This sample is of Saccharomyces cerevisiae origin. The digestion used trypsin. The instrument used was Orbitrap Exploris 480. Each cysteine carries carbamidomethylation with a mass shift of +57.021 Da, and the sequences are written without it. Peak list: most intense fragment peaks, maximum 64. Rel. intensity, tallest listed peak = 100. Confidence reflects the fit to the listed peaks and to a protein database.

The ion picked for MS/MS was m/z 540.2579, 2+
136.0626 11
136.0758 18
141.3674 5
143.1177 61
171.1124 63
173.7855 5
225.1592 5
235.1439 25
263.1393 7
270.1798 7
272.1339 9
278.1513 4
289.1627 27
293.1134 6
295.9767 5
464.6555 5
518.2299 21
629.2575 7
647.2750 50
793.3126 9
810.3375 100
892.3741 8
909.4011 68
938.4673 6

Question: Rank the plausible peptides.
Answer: AVVYENDNR - 0.99

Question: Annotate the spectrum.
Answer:
mz,ion
289.1627,y2+
518.2299,y4+
647.2750,y5+
810.3375,y6+
909.4011,y7+
171.1124,b2+
270.1798,b3+
272.1339,y2-NH3+
629.2575,y5-H2O+
793.3126,y6-NH3+
892.3741,y7-NH3+
143.1177,a2+
235.1439,int. VY-CO
263.1393,int. VY
293.1134,int. YE
136.0758,Imm-Y

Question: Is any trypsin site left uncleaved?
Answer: There are none.

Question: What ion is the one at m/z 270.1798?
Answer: The signal at m/z 270.1798 corresponds to b3+, namely the first 3 residues (AVV), charge 1+.

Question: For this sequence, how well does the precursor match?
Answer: The calculated m/z equals 540.2594; accordingly, the error equals -2.9 ppm.